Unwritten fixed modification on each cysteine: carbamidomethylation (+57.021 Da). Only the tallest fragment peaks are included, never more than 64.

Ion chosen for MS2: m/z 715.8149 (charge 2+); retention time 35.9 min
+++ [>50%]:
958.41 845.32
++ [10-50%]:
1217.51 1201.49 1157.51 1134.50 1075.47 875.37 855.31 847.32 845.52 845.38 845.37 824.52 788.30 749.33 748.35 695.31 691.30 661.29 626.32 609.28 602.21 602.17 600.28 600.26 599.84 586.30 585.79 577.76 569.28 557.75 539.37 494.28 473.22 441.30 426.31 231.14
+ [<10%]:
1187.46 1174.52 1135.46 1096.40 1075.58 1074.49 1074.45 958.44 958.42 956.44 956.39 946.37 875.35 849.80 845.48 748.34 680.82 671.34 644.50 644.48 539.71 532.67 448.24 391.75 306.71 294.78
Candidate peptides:
1. AAAQMIGWY[Phospho]DPK	0.99
Modifications: phosphorylation on Y9
Elemental formula: C62H92N15O20PS
Monoisotopic mass: 1429.6101 Da
Cleavages seen: 5 of 11
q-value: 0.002
Organism: Homo sapiens
Observed mass: 1429.615 Da
Residues the ladder does not order: Q4-M5, W8-D10, P11-K12
Annotated peaks: b5+ = 473.22 | b6-NH3+ = 569.28 | b6+ = 586.30 | y9-H2O++ = 600.26 | int(GWY[Phospho]D) = 602.17 | y5+ = 788.30 | y6+ = 845.32 | y7+ = 958.41 | b10+ = 1187.46 | y9+ = 1217.51

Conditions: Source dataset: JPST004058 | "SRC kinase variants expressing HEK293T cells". The specimen is from Homo sapiens. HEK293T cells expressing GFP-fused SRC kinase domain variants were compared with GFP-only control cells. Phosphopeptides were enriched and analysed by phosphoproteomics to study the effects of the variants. Sample conditions: strain: HEK293T; material: cell lysate; extract: TiO2 phosphopeptide enrichment. The sample was digested using trypsin.